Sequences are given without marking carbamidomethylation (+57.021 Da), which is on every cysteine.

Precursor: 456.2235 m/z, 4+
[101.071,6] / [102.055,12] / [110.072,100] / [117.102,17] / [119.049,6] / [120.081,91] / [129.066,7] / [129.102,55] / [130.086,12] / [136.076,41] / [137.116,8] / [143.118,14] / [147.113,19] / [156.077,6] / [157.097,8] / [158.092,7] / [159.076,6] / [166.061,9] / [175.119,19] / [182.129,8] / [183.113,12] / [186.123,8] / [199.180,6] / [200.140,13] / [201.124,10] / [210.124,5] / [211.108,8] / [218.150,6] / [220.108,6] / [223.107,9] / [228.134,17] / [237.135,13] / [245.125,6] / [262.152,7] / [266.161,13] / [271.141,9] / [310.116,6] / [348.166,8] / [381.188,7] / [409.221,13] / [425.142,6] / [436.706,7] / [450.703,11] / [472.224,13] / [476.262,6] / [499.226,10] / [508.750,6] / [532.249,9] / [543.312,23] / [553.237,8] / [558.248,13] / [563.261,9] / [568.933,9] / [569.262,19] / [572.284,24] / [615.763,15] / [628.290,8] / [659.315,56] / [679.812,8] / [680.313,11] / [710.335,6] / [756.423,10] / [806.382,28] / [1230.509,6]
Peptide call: VQVHKN[Deamidated]GDHFSYFSR, near certain
PTMs: deamidation on N6
Elemental formula: C82H116N24O24
Monoisotopic mass: 1820.8594 Da
Error: +3.0 ppm
Backbone bonds with an ion: 12 of 14
Organism: Homo sapiens
Matched peaks:
* 110.072 = immonium H
* 120.081 = immonium F
* 659.315 = y5
* 136.076 = immonium Y
* 806.382 = y6
* 572.284 = y4
* 175.119 = y1
* 228.134 = b2
* 615.763 = y10²⁺
* 237.135 = int. VH
* 409.221 = y3
* 558.248 = y9²⁺
* 266.161 = int. HK
* 200.140 = a2
* 472.224 = y7²⁺
* 680.313 = y11²⁺ 13C
* 499.226 = y12³⁺
* 532.249 = y13³⁺
* 679.812 = y11²⁺
* 211.108 = b2-NH3
* 158.092 = y1-NH3
* 262.152 = y2
* 381.188 = int. HKN[Deamidated]
* 508.750 = b9²⁺
* 310.116 = int. GDH
* 101.071 = immonium Q
* 1230.509 = y10
* 425.142 = int. N[Deamidated]GDH
* 245.125 = y2-NH3
* 210.124 = b2-H2O

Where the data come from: The sample was prepared from Homo sapiens. Conditions of this sample: material: formalin-fixed paraffin-embedded tumor tissue; clinical group: diffuse large B-cell lymphoma; mixed: patient tumor and super-SILAC cell line standard; extract: tryptic peptides, strong anion exchange fractionation. Protein digestion was performed with trypsin. Ions fragmented via HCD.